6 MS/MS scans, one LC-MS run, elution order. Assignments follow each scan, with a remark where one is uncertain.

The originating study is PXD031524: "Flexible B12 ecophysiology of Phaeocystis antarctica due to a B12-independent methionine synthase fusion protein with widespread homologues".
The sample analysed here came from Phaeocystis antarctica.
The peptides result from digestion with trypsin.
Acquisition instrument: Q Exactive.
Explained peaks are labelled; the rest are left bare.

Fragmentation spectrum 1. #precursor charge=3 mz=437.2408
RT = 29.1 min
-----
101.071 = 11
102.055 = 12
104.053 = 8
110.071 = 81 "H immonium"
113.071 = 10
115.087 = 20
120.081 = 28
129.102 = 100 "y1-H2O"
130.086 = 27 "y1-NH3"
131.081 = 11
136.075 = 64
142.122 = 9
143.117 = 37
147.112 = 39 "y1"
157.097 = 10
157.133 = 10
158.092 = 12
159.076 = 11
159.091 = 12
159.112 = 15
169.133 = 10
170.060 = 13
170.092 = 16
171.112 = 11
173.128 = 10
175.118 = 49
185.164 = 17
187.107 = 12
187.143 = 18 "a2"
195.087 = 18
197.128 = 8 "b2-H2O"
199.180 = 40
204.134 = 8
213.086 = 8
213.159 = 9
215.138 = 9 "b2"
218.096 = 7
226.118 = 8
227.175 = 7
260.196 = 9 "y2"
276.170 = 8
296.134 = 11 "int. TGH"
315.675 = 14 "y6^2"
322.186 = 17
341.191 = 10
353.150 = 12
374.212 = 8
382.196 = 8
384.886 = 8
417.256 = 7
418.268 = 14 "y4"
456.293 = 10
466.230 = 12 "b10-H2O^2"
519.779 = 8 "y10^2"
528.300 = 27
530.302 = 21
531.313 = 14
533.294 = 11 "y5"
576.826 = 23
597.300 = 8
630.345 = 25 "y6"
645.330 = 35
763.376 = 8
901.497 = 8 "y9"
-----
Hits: {"LTGHGITPDGTIK": "99%"}
Elemental formula: C57H96N16O19
Mass error: -2.4 ppm
Neutral mass: 1308.701 Da
Order not shown by the fragments: L1-T2, G5-T7, G10-T11

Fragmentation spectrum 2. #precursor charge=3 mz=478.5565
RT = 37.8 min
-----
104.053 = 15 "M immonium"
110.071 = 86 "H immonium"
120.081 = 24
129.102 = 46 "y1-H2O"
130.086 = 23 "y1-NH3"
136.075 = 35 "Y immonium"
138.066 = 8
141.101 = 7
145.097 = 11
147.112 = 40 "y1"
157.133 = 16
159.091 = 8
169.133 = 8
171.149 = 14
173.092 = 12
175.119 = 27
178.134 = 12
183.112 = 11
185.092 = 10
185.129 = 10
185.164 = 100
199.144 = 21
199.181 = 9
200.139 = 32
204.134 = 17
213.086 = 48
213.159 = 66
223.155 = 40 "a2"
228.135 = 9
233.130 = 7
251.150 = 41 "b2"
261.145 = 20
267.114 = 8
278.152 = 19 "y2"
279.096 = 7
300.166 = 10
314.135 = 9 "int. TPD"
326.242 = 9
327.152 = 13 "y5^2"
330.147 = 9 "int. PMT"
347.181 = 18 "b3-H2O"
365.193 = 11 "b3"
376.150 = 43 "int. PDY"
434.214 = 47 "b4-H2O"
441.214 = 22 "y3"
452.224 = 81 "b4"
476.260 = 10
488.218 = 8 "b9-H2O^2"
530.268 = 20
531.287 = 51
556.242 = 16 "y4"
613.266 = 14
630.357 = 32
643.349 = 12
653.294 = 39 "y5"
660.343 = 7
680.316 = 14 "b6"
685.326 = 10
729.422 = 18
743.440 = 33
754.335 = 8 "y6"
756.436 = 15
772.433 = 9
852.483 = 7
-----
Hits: {"HINSPMTPDYMK": "99%"}
Elemental formula: C62H96N16O19S2
Mass error: -0.2 ppm
Neutral mass: 1432.648 Da
Order not shown by the fragments: H1-I2, P5-M6

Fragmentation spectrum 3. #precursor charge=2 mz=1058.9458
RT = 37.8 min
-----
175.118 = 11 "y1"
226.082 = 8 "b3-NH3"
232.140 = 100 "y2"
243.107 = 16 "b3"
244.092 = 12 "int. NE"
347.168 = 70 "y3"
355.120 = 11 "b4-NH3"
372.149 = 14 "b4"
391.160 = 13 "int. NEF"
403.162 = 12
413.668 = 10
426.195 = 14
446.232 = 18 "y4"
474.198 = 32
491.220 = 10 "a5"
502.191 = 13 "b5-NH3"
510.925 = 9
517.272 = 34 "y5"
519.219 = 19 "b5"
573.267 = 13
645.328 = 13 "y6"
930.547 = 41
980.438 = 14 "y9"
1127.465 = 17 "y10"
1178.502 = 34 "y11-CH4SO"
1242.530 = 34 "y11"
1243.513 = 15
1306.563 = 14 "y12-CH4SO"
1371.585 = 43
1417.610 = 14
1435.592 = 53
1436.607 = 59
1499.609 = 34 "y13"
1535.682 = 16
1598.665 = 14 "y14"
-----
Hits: {"AGNEFVEQDM[Oxidation]STM[Oxidation]QAVDGR": "99%"}
Elemental formula: C84H133N25O35S2
Mass error: -3.2 ppm
Neutral mass: 2115.877 Da
Order not shown by the fragments: A1-N3, E7-Q8, S11-M13

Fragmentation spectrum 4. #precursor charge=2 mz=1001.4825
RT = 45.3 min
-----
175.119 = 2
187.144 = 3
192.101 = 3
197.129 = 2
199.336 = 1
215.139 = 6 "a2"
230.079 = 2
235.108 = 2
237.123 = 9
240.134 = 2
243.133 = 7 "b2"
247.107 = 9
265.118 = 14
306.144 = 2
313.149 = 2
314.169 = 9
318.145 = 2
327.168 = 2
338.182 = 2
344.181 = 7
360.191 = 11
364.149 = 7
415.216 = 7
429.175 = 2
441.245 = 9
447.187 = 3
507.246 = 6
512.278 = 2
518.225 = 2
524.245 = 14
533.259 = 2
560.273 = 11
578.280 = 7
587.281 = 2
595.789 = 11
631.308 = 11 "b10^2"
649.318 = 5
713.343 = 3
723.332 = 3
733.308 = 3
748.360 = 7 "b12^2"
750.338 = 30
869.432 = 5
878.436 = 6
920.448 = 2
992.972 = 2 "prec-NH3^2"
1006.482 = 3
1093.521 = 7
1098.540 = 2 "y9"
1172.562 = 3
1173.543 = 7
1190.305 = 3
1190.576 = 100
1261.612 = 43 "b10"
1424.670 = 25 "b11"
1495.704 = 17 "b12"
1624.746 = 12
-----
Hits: {"ELVHDFYNSRYASC[Carbamidomethyl]LK": "70%"}
Neutral mass: 2000.950 Da

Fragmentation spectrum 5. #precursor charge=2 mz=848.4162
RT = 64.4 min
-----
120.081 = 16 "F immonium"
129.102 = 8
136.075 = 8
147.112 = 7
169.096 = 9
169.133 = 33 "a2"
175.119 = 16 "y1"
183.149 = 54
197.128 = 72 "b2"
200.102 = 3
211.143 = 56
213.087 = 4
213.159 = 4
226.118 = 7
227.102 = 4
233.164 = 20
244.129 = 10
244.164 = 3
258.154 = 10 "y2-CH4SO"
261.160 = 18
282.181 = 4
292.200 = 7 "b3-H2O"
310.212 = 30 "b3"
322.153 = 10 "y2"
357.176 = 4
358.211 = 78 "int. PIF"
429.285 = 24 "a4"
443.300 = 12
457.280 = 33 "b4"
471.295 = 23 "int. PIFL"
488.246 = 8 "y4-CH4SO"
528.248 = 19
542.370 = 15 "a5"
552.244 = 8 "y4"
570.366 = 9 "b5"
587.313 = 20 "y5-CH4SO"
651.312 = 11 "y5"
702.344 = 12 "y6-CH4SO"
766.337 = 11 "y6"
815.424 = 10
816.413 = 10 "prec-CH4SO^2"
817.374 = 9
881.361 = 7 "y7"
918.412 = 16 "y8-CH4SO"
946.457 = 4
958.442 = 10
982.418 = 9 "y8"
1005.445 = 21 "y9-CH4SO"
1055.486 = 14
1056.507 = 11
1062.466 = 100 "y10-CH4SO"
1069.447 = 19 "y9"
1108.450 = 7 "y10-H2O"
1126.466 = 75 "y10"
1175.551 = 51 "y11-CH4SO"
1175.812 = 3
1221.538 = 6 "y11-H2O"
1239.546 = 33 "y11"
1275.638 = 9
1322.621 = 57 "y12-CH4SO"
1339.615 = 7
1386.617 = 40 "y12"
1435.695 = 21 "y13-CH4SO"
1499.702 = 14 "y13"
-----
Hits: {"VPIFLGSTDDVTEM[Oxidation]R": "99%"}
Elemental formula: C73H118N18O26S
Mass error: -0.4 ppm
Neutral mass: 1694.818 Da
Order not shown by the fragments: V1-P2, T12-E13

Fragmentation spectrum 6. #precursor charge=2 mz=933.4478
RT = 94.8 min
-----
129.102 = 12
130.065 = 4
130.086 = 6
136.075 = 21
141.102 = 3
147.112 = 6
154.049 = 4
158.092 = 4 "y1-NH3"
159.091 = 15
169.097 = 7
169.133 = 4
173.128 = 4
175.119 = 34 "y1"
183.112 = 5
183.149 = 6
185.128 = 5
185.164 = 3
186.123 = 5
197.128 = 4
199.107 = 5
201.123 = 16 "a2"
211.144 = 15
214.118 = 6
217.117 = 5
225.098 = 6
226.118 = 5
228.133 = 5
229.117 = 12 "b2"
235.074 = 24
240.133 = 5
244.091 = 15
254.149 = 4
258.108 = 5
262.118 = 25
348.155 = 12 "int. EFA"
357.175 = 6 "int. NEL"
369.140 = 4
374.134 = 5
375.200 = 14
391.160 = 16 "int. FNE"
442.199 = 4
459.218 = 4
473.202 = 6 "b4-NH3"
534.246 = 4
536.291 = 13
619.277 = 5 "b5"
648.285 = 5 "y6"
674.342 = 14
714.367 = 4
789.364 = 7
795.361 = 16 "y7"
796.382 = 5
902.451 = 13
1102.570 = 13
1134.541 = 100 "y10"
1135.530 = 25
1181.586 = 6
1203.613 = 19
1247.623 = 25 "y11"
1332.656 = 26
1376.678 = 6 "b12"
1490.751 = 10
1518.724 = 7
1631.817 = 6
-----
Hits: {"EVFNELPLEFASEADR": "90%"}
Elemental formula: C83H124N20O29
Mass error: -1.7 ppm
Neutral mass: 1864.881 Da
Order not shown by the fragments: E1-V2, F3-E5, P7-E9, A11-S12, E13-D15